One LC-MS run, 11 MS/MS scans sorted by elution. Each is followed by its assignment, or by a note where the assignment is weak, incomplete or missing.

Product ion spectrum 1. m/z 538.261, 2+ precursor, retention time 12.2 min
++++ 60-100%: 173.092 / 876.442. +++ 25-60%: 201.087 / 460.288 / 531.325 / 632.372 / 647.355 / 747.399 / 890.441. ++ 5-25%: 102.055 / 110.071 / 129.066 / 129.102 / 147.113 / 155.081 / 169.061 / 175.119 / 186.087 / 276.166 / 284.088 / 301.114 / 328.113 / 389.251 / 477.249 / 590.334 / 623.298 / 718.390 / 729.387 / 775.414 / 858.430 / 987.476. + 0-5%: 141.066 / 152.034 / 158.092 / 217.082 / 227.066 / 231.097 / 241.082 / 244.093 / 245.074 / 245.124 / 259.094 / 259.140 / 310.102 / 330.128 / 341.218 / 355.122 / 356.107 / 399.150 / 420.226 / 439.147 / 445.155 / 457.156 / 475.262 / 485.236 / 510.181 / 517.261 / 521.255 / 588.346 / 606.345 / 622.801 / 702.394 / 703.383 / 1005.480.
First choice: GQDGAGIGC[+71.0371]VK (75%)
Measured neutral mass: 1074.507 Da
Assigned peaks: y_1 at 147.113; y_3 at 420.226; y_4 at 477.249; y_5 at 590.334; y_6 at 647.355; y_7 at 718.390; y_8 at 775.414; y_9 at 890.441; b_2 at 186.087; b_3 at 301.114; y_1-H2O at 129.102; b_2-NH3 at 169.061; b_3-NH3 at 284.088; a_2 at 158.092; int(DGA) at 244.093

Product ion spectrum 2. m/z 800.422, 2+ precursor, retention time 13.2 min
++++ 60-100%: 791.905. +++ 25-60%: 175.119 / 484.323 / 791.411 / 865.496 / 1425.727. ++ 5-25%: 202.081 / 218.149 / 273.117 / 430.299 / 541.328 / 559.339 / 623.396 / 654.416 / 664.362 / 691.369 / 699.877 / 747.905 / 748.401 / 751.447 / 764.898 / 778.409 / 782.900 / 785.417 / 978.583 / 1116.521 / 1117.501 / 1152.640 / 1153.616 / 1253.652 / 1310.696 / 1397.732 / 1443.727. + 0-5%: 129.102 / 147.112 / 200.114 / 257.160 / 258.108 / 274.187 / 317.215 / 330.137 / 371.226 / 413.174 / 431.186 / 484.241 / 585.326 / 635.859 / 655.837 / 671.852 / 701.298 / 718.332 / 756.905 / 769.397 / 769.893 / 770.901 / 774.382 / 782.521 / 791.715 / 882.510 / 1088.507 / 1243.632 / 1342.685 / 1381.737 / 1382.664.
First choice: SNAGTC[+71.0371]INQRPIVR (75%)
Measured neutral mass: 1598.829 Da
Assigned peaks: y_1 at 175.119; y_2 at 274.187; y_4 at 484.323; y_7 at 882.510; y_9(2+) at 585.326; y_10(2+) at 635.859; y_11(2+) at 664.362; y_12(2+) at 699.877; y_13(2+) at 756.905; b_2 at 202.081; b_3 at 273.117; b_4 at 330.137; b_5 at 431.186; b_7 at 718.332; b_10 at 1116.521; b_13 at 1425.727; y_2-NH3 at 257.160; y_5-NH3 at 623.396; y_6-NH3 at 751.447; y_7-NH3 at 865.496; y_8-NH3 at 978.583; y_9-NH3 at 1152.640; y_11-NH3 at 1310.696; y_12-NH3 at 1381.737; y_12-NH3(2+) at 691.369; y_13-H2O(2+) at 747.905; y_13-NH3(2+) at 748.401; b_5-H2O at 413.174; b_7-NH3 at 701.298; a_13 at 1397.732; prec-H2O(2+) at 791.411; prec-NH3(2+) at 791.905

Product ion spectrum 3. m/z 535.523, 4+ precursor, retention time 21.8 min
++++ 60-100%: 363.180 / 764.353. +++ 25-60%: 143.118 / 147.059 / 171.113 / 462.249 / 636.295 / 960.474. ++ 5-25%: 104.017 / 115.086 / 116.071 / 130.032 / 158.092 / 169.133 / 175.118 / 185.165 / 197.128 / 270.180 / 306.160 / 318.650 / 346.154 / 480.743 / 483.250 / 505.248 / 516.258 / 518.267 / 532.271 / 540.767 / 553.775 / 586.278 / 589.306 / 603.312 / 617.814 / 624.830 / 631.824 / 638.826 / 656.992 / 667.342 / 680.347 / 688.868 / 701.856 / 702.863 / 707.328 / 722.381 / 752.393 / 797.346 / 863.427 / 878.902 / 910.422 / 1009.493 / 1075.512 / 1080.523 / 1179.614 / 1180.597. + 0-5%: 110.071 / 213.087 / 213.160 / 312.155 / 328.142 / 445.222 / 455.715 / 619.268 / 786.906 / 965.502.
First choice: VAVISHDDKVDPVGAC[+71.0371]VGMR (90%)
Formula: C90H151N27O29S2; Explained intensity: 70%; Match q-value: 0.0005; Measured neutral mass: 2138.063 Da
Assigned peaks: y_1 at 175.118; y_2 at 306.160; y_3 at 363.180; y_4 at 462.249; y_5 at 636.295; y_5(2+) at 318.650; y_6 at 707.328; y_7 at 764.353; y_8 at 863.427; y_9 at 960.474; y_9(2+) at 480.743; y_10 at 1075.512; y_16(2+) at 878.902; y_16(3+) at 586.278; y_18(3+) at 656.992; b_2 at 171.113; b_3 at 270.180; b_7 at 722.381; b_9 at 965.502; b_9(2+) at 483.250; b_11 at 1179.614; b_12(2+) at 638.826; b_15(2+) at 752.393; y_1-NH3 at 158.092; y_3-NH3 at 346.154; y_4-NH3 at 445.222; y_5-NH3 at 619.268; a_2 at 143.118; int(PV-CO) at 169.133; int(VI-CO) at 185.165; int(PV) at 197.128; int(DP) at 213.087; int(VI) at 213.160; int(VDP) at 312.155; imm. H at 110.071

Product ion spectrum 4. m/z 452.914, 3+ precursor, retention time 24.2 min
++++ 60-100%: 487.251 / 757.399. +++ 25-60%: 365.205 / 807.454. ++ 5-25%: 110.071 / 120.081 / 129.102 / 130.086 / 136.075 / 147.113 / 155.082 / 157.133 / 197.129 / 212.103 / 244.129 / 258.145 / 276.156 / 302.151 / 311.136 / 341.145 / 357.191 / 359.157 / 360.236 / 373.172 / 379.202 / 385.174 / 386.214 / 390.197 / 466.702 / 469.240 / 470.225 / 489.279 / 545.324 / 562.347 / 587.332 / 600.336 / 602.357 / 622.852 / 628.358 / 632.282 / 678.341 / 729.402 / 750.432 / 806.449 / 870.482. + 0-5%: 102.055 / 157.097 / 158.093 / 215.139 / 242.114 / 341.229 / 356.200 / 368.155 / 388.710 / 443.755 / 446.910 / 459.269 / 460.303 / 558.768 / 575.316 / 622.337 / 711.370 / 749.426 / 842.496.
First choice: ARLFGT[-18.0106]EIPNEK (55%); else ARLFGTE[-18.0106]IPNEK (30%)
Positional isomers that this scan does not fully resolve.
Measured neutral mass: 1355.720 Da
Assigned peaks, assuming the first: y_1 at 147.113; y_2 at 276.156; y_3 at 390.197; y_4 at 487.251; y_4(2+) at 244.129; y_5 at 600.336; b_3 at 341.229; b_5 at 545.324; b_6 at 628.358; b_7 at 757.399; b_7(2+) at 379.202; b_8 at 870.482; y_1-H2O at 129.102; y_1-NH3 at 130.086; y_2-H2O at 258.145; y_3-NH3 at 373.172; y_4-H2O at 469.240; y_4-NH3 at 470.225; y_6-H2O at 711.370; a_7 at 729.402; prec-H2O(3+) at 446.910; int(PN) at 212.103; int(PNE) at 341.145; imm. E at 102.055; imm. F at 120.081

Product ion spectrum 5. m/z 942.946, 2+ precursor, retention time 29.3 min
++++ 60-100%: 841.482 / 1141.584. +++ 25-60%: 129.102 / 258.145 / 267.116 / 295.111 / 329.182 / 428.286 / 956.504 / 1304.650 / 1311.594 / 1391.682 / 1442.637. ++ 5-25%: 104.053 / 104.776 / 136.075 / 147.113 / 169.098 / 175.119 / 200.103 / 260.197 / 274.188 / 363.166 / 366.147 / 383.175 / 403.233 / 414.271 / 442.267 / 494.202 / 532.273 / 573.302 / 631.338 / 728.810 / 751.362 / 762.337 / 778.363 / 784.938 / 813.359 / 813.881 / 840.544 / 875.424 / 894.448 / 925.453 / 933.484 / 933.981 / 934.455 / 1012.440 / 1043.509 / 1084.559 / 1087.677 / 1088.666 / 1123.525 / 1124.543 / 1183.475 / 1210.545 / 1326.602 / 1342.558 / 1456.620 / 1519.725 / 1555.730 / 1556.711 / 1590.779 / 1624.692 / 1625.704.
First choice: IQSMLTSDTRDTDACVK isolated at M+1 (50%)
Measured neutral mass: 1883.877 Da (M+1 peak)
Assigned peaks: y_1 at 147.113; y_10 at 1123.525; y_11 at 1210.545; y_12 at 1311.594; y_14 at 1555.730; y_14(2+) at 778.363; b_3 at 329.182; b_5 at 573.302; y_1-H2O at 129.102; y_15-NH3 at 1625.704; y_15-NH3(2+) at 813.359; imm. M at 104.053

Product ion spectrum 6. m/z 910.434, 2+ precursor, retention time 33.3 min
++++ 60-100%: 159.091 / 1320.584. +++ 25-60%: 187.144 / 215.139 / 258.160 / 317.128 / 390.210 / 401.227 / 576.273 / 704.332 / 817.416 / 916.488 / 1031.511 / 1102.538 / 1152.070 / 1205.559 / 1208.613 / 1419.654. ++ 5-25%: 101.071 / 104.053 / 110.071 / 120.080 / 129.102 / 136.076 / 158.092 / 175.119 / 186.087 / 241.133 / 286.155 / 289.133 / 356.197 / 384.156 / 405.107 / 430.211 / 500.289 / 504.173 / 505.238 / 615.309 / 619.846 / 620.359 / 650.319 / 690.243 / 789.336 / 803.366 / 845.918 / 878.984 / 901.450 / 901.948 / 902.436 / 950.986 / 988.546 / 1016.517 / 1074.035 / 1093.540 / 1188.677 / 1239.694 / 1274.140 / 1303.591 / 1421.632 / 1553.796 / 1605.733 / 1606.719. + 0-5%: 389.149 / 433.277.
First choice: TIWVDC[+71.0371]DVLQADGGTR (75%)
Measured neutral mass: 1818.853 Da
Assigned peaks: y_1 at 175.119; y_4 at 390.210; y_5 at 505.238; y_6 at 576.273; y_7 at 704.332; y_8 at 817.416; y_9 at 916.488; y_10 at 1031.511; y_11 at 1205.559; y_12 at 1320.584; y_13 at 1419.654; y_14 at 1605.733; y_14(2+) at 803.366; b_2 at 215.139; b_4 at 500.289; b_5 at 615.309; y_1-NH3 at 158.092; a_2 at 187.144; int(WV-CO) at 258.160; int(WV) at 286.155; int(VDC[+71.0371]) at 389.149; int(DC[+71.0371]D) at 405.107; int(VDC[+71.0371]D) at 504.173; imm. Q at 101.071; imm. W at 159.091

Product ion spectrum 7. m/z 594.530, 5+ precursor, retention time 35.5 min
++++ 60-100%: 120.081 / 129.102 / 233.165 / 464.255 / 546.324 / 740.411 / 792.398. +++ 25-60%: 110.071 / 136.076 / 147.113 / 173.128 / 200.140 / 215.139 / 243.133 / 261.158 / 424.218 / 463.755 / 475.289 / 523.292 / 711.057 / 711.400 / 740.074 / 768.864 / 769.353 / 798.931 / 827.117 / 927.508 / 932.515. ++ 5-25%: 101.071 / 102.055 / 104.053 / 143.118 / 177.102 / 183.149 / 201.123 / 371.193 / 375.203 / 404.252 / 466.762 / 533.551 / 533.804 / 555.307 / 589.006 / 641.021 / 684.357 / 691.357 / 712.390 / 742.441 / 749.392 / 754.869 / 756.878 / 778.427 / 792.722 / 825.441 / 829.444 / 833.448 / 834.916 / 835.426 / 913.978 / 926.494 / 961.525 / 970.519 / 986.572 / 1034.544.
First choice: LEQLTEDLLDRTRKPVLDC[+71.0371]IAASGLK (35%)
Measured neutral mass: 2967.614 Da
Assigned peaks: y_1 at 147.113; y_4 at 404.252; y_5 at 475.289; y_6 at 546.324; y_8 at 833.448; b_2 at 243.133; b_3 at 371.193; y_1-H2O at 129.102; a_2 at 215.139; imm. Q at 101.071; imm. E at 102.055

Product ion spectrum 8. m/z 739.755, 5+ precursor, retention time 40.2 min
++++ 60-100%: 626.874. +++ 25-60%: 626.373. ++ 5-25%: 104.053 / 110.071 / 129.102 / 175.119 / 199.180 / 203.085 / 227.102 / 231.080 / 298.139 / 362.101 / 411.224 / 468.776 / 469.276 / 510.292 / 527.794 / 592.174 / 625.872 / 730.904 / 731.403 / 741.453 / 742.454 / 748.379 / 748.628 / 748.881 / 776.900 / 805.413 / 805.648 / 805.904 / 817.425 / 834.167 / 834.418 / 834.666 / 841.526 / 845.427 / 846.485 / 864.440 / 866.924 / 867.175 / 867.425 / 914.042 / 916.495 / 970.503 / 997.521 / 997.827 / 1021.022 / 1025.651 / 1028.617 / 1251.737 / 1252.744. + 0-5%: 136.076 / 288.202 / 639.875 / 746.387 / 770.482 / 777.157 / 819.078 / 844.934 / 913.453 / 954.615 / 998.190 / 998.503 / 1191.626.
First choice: [+26.0157]-CTMDDIGSAAIHATVSGNVHFVADSDAHAMDILKR (35%)
Measured neutral mass: 3693.739 Da
Assigned peaks: y_1 at 175.119; y_7 at 846.485; y_9(2+) at 527.794; y_16(2+) at 913.453; b_2 at 231.080; b_5 at 592.174; a_2 at 203.085; imm. M at 104.053; imm. H at 110.071

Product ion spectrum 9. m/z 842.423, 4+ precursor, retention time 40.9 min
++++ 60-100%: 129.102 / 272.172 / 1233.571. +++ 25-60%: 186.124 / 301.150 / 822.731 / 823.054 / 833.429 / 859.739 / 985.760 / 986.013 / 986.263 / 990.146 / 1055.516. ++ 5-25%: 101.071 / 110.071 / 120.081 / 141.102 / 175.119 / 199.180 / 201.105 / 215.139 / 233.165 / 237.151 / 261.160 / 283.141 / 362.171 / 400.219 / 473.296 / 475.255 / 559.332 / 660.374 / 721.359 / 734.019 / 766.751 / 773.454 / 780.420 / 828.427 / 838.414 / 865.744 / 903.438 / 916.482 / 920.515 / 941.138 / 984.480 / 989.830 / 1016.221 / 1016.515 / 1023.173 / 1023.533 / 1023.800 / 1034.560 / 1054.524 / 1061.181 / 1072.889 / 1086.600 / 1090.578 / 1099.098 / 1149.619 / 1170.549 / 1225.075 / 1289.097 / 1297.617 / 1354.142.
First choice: GKDVFLIQPT[-18.0106]CPPTNHNIM[+15.9949]ELCVMVDAARR (10%); else GKDVFLIQPTCPPT[-18.0106]NHNIM[+15.9949]ELCVMVDAARR (10%); else GKDVFLIQPTCPPT[-18.0106]NHNIMELCVM[+15.9949]VDAARR (5%)
Positional isomers that this scan does not fully resolve.
Measured neutral mass: 3365.663 Da
Assigned peaks, assuming the first: y_1 at 175.119; y_4 at 473.296; y_4(2+) at 237.151; y_22(2+) at 1233.571; y_22(3+) at 822.731; y_23(2+) at 1297.617; y_24(2+) at 1354.142; y_26(3+) at 989.830; y_28(3+) at 1061.181; b_2 at 186.124; b_3 at 301.150; b_4 at 400.219; b_6 at 660.374; b_7 at 773.454; y_22-NH3(2+) at 1225.075; y_23-NH3(2+) at 1289.097; b_3-H2O at 283.141; int(DVF) at 362.171; int(DVFL) at 475.255; imm. Q at 101.071; imm. H at 110.071; imm. F at 120.081

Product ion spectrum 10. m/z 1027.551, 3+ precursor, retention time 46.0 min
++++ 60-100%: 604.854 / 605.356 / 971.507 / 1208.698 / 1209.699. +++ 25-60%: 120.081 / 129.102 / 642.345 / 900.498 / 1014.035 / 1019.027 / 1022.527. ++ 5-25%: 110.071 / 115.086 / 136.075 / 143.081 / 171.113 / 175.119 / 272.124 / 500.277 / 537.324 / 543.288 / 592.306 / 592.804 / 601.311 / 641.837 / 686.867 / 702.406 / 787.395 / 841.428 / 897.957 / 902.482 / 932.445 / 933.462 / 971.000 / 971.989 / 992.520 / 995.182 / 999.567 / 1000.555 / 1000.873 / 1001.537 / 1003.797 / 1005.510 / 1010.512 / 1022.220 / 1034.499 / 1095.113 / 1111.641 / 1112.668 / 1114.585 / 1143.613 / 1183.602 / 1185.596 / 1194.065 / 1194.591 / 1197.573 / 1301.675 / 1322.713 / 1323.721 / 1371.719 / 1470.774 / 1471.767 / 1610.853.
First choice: RLDGTPFIVDSVAVGETN[+0.9840]PPQAIIESVVR (85%); else RLDGTPFIVDSVAVGETNPPQAIIESVVR isolated at M+1 (5%)
Formula: C136H222N36O45; Explained intensity: 50%; Measured neutral mass: 3079.631 Da
Assigned peaks, assuming the first: y_1 at 175.119; y_6 at 702.406; y_10 at 1111.641; y_11 at 1208.698; y_11(2+) at 604.854; y_12 at 1323.721; y_15 at 1610.853; b_5 at 543.288; b_7 at 787.395; b_8 at 900.498; b_9 at 999.567; b_9(2+) at 500.277; b_10 at 1114.585; b_11(2+) at 601.311; b_13 at 1371.719; b_14 at 1470.774; b_11-H2O at 1183.602; b_11-H2O(2+) at 592.306; b_11-NH3(2+) at 592.804; b_12-H2O(2+) at 641.837; b_12-NH3(2+) at 642.345; imm. F at 120.081; y_11(2+)+i at 605.356; y_11+i at 1209.699; b_14+i at 1471.767

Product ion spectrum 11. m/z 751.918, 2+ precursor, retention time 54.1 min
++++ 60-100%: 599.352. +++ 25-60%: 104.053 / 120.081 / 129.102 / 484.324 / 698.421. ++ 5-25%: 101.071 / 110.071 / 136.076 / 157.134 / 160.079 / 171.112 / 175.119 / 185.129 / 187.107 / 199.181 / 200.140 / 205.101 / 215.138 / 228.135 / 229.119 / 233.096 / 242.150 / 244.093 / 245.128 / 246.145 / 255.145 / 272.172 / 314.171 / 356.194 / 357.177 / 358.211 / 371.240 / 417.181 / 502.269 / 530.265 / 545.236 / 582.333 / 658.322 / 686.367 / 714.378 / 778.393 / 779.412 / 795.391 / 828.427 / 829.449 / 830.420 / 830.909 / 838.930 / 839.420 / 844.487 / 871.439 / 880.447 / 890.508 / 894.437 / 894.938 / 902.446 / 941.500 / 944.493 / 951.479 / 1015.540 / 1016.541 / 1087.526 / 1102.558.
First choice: LAECLQPFILQNL isolated at M+1 (90%)
Formula: C69H112N16O19S; Explained intensity: 21%; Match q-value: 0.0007; Measured neutral mass: 1501.821 Da (M+1 peak)
Assigned peaks: y_2 at 246.145; y_7 at 844.487; b_2 at 185.129; b_3 at 314.171; b_4 at 417.181; b_5 at 530.265; b_6 at 658.322; b_8 at 902.446; y_2-H2O at 228.135; y_2-NH3 at 229.119; y_3-H2O at 356.194; y_3-NH3 at 357.177; a_2 at 157.134; a_5 at 502.269; imm. Q at 101.071; imm. F at 120.081

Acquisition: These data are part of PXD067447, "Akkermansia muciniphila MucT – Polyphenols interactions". The biological source of the sample is Akkermansia muciniphila ATCC BAA-835. Sample conditions: strain: MucT (ATCC BAA-835); material: cells; medium: basal medium; treatment: vehicle control; time: 21 h. Proteins were cut into peptides with trypsin. Peptides were fragmented with HCD and the spectra were recorded on Orbitrap Exploris 480.